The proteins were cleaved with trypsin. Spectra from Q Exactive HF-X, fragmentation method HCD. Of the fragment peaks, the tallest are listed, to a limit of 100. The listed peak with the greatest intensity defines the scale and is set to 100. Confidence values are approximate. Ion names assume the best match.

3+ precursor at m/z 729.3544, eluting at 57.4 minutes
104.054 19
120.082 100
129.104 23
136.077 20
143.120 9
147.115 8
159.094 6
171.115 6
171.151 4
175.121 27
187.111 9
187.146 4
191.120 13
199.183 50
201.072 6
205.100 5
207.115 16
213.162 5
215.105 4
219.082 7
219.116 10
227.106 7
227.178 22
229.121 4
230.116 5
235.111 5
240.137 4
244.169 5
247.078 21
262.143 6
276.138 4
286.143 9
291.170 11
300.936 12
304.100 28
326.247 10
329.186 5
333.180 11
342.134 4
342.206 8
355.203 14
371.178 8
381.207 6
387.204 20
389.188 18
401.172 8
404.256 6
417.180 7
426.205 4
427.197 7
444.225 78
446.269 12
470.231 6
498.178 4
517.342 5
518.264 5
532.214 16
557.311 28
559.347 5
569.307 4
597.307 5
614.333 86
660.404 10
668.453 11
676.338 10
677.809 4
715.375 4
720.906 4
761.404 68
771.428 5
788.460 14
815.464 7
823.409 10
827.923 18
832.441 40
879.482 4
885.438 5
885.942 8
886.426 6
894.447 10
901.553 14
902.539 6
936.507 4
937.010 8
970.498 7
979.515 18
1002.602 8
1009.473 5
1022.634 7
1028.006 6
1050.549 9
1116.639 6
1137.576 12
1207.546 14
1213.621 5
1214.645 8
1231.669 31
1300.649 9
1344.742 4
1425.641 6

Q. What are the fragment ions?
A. imm(M) (104.054); imm(F) (120.082); imm(Y) (136.077); internal GI-CO (143.120); internal GI (171.115); y1 (175.121); internal AF-CO (191.120); internal FG (205.100); a2 (219.082); internal AF (219.116); internal PE (227.106); internal ID (229.121); b2 (247.078); internal AFG (276.138); internal DGI (286.143); b3 (304.100); internal DPE (342.134); internal PEK (355.203); y7++ (381.207); y3 (387.204); a4 (389.188); internal DGID (401.172); b4 (417.180); y4-NH3 (427.197); y4 (444.225); internal DPEK (470.231); internal PEKY (518.264); b5 (532.214); y5 (557.311); y6-NH3 (597.307); y6 (614.333); internal PEKYSA (676.338); b12++ (677.809); y7 (761.404); y15++ (827.923); y8 (832.441); y16++ (885.438); y16++ isotope (885.942); y18++ (970.498); y9 (979.515); y19++ (1028.006); y10 (1050.549); y11 (1137.576); b11 (1207.546); y12 (1300.649); b13 (1425.641)

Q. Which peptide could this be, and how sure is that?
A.
  MDGIDPEKYSAFAFGLGPDR: 0.99
Probable second peptide in the scan: ILDNTLQTILADK/2 at m/z 729.42, with y1 (147.115); b2 (227.178); y2 (262.143); y3 (333.180); b3 (342.206); y4 (446.269); y6 (660.404); y7 (788.460); y10 (1116.639); y11 (1231.669)